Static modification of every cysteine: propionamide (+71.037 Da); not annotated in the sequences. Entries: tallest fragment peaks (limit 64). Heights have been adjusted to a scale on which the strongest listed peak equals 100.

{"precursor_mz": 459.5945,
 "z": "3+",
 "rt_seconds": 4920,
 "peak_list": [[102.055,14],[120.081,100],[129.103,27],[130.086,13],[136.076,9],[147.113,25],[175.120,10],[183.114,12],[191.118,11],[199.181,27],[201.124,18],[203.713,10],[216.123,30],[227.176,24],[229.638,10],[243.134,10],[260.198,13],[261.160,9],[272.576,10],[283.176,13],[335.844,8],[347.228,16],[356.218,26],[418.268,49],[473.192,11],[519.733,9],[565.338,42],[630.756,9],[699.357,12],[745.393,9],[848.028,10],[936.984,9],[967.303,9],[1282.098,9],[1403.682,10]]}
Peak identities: 147.113: y_1; 260.198: y_2; 347.228: y_3; 418.268: y_4; 565.338: y_5; 283.176: y_5^2+; 227.176: b_2; 356.218: b_3; 699.357: b_6; 129.103: y_1-18; 130.086: y_1-17; 201.124: y_4-17^2+; 199.181: a_2; 243.134: internal LE; 261.160: internal LF; 473.192: internal EVED; 102.055: imm(E); 120.081: imm(F)
Assignment: ILEVEDLFASLK
Match confidence: confident, 99%
Lower-ranked matches: nothing close
Modified residues: none; Calculated monoisotopic mass: 1375.7599 Da; Mass error: +1.3 ppm; Matched intensity: 71%; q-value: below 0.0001; Taxon: Bos taurus; Neutral mass: 1375.762 Da

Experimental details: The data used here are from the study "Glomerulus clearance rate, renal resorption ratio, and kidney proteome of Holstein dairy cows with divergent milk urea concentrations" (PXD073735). The sample was taken from Bos taurus. Sample conditions: strain: German Holstein; material: kidney cortex and medulla; medium: total mixed ration, 15% crude protein. Proteolytic enzyme: trypsin. Instrument: Q Exactive HF.